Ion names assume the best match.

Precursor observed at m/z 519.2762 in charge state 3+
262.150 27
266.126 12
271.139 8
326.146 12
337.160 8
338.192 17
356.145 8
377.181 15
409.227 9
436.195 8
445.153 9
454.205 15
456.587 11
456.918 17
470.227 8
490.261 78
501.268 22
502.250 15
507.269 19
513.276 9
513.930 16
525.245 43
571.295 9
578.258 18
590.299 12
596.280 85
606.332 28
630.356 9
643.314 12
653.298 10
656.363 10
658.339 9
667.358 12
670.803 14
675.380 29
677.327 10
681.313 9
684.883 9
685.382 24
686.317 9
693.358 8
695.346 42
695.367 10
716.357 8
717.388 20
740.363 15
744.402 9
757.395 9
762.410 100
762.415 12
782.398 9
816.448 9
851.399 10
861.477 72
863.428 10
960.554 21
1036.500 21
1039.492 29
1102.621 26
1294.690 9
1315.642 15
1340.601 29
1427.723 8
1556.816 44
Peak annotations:
y2 +SR	262.150
y3 +D	377.181
y4 +I	490.261
y5 +K[Carbamidomethyl]	675.380
y5 2+	338.192
y6 +S	762.410
y7 +V	861.477
y8 +V	960.554
y10 +AA	1102.621
y12 3+ +HQ	456.587
b3 +STH	326.146
b4 +Q	454.205
b5 +A	525.245
b6 +A	596.280
b7 +V	695.346
b12	1294.690
y6-H2O	744.402
b4-H2O	436.195
b7-H2O	677.327
b9-H2O	863.428
parent-H2O 3+	513.276
internal HQ	266.126
internal QAA	271.139
internal HQA	337.160
internal SK[Carbamidomethyl]ID	501.268
y12 3+ 13C	456.918
Sequence: STHQAAVVSK[Carbamidomethyl]IDSR (good)
Error: -3.0 ppm | Bond coverage: 11 of 13 | Source protein: Caldesmon 1 (Cald1, E9QA15) | Species: Mus musculus

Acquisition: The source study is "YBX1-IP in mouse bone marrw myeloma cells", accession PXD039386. Sample origin: Mus musculus. Protease used: trypsin. Precursors were fragmented using CID; instrument: Q Exactive HF.